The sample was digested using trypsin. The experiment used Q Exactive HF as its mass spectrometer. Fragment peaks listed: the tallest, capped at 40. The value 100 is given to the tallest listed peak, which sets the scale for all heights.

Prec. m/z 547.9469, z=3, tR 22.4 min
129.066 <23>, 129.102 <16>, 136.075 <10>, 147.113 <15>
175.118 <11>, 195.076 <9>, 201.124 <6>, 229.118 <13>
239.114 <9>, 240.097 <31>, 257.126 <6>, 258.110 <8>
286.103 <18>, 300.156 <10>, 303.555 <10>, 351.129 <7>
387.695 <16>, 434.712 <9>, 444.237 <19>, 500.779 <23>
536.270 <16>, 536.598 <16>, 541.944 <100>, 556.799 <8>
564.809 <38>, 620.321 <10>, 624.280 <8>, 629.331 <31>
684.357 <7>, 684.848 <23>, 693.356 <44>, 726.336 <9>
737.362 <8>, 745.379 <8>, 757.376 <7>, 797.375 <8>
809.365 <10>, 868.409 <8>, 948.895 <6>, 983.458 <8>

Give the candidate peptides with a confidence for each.
QQQEQLLAEENRR
Chance of being right: 99%

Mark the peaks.
p-H2O^3+ 541.94; y11^2+ 693.36; y9^2+ 564.81; y10^2+ 629.33; b2-NH3 240.10; y11-NH3^2+ 684.85; y8^2+ 500.78; y7^2+ 444.24; y6^2+ 387.70; y1 175.12; y10-H2O^2+ 620.32; b2-H2O 239.11; int. QE 258.11; b6-H2O 737.36; y11-H2O^2+ 684.36; b2 257.13

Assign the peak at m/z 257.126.
m/z 257.126, ion b2, the first 2 residues (QQ), charge 1+.